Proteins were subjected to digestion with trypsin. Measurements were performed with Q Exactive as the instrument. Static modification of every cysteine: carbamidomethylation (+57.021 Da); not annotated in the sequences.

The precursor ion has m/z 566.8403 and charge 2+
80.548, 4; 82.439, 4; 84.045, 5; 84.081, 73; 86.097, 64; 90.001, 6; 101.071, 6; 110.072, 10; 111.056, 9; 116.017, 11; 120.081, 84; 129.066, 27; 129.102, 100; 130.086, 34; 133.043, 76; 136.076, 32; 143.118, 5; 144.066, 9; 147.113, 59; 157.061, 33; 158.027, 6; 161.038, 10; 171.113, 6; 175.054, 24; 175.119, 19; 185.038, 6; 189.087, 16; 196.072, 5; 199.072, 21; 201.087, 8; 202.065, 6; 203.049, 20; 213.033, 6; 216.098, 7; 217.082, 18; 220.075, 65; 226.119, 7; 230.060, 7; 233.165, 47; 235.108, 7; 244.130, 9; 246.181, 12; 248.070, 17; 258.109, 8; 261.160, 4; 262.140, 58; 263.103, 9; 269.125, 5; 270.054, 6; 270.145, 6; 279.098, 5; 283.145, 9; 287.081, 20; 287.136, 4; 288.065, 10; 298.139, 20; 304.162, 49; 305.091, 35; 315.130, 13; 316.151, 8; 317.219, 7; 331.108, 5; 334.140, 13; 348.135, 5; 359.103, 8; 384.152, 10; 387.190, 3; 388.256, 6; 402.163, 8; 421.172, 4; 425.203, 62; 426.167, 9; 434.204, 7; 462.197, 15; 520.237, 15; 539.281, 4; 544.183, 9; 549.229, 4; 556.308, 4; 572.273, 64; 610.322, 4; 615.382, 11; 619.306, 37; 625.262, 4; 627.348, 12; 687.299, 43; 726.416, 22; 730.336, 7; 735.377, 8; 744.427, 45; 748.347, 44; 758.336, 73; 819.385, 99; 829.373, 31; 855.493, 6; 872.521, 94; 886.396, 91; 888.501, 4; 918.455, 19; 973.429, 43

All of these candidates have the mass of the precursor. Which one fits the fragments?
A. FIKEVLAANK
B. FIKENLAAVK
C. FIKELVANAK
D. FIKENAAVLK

B

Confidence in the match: near certain, 99%
Marked peaks:
mz,ion
84.045,Imm-E-H2O
84.081,Imm-K-NH3
86.097,Imm-L/I
120.081,Imm-F
129.102,y1-H2O
130.086,y1-NH3
147.113,y1
233.165,a2
246.181,y2
261.160,b2
317.219,y3
388.256,y4
615.382,y6
726.416,y7-H2O
744.427,y7
855.493,y8-NH3
872.521,y8
Further peaks fit a co-eluting peptide: DTVAEVTDER (2+), giving y1 175.119, b2 217.082, y2 304.162, b3 316.151, b4 387.190, y4 520.237, y5 619.306, y6 748.347, y7 819.385, y8 918.455